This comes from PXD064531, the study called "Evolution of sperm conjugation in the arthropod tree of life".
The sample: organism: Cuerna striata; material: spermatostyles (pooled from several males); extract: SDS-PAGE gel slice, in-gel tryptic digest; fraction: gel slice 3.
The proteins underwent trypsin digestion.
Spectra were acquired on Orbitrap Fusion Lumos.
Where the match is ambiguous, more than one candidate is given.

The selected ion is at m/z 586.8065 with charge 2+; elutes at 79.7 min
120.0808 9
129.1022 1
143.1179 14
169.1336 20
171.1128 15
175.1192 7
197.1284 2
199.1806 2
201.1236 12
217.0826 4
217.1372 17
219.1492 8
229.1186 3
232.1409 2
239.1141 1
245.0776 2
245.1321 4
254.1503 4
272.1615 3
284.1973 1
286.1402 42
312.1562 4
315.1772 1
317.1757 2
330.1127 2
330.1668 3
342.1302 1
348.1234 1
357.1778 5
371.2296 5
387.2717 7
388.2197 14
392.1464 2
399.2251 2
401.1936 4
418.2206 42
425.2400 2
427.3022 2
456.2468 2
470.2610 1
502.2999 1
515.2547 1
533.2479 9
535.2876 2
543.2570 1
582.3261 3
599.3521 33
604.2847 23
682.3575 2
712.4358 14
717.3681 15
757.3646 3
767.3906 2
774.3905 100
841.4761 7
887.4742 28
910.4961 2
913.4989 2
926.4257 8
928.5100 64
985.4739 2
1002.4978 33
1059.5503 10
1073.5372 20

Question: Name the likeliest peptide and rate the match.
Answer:
1. VADIGLADWGR (prob. 99%)

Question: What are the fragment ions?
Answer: {"a2": 143.1179, "b2": 171.1128, "y1": 175.1192, "int DI-CO": 201.1236, "int DI": 229.1186, "y2": 232.1409, "int IGL": 284.1973, "b3": 286.1402, "int ADIG": 357.1778, "a4": 371.2296, "b4": 399.2251, "y3-NH3": 401.1936, "y3": 418.2206, "b5": 456.2468, "y4": 533.2479, "y5": 604.2847, "y6": 717.3681, "y7-NH3": 757.3646, "y7": 774.3905, "y8": 887.4742, "y9-NH3": 985.4739, "y9": 1002.4978, "y10": 1073.5372}
Probable co-eluting peptide: IMSELPDVIR, 2+, precursor 586.82. Ions: b2 245.1321, y3 387.2717, y4 502.2999, y5 599.3521, y6 712.4358, y7 841.4761, y8 928.5100, y9 1059.5503